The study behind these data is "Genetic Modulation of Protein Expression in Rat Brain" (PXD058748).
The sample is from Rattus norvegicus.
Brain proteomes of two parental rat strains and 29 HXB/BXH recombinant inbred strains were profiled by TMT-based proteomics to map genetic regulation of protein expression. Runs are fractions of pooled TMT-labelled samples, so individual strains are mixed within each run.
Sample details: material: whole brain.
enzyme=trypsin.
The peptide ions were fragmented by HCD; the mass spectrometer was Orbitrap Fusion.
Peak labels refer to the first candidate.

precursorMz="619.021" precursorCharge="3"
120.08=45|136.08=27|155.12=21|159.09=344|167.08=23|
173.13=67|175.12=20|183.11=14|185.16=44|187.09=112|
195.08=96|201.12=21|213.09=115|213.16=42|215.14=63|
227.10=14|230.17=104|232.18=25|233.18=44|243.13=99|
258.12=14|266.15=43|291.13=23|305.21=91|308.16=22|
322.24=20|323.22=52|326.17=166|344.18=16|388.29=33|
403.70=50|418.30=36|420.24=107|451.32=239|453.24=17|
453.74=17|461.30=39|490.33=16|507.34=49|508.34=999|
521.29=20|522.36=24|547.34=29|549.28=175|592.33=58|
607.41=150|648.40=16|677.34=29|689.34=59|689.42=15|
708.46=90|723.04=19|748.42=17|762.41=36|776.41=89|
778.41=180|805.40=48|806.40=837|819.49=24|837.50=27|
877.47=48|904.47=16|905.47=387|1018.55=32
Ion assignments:
mz,ion
451.32,y_1
508.34,y_2
607.41,y_3
708.46,y_4
837.50,y_5
420.24,b_1
549.28,b_2
806.40,b_4
905.47,b_5
1018.55,b_6
490.33,y_2-H2O
819.49,y_5-H2O
521.29,a_2
592.33,a_3
778.41,a_4
877.47,a_5
173.13,TV-CO internal
183.11,TV-H2O internal
185.16,VL-CO internal
201.12,TV internal
213.16,VL internal
215.14,LE-CO internal
243.13,LE internal
258.12,AW internal
326.17,LET-H2O internal
344.18,LET internal
159.09,W immonium
305.21,cleaved tag
Matches:
1) (tmtpro)-DEAWVLETVGK(tmtpro)	confident, 99%
Modified residues: a TMTpro tag on the N-terminus and a TMTpro tag on K11; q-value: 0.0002; Protein: Secernin-1 (Scrn1, Q6AY84); Location: 163-173; Measured neutral mass: 1854.041 Da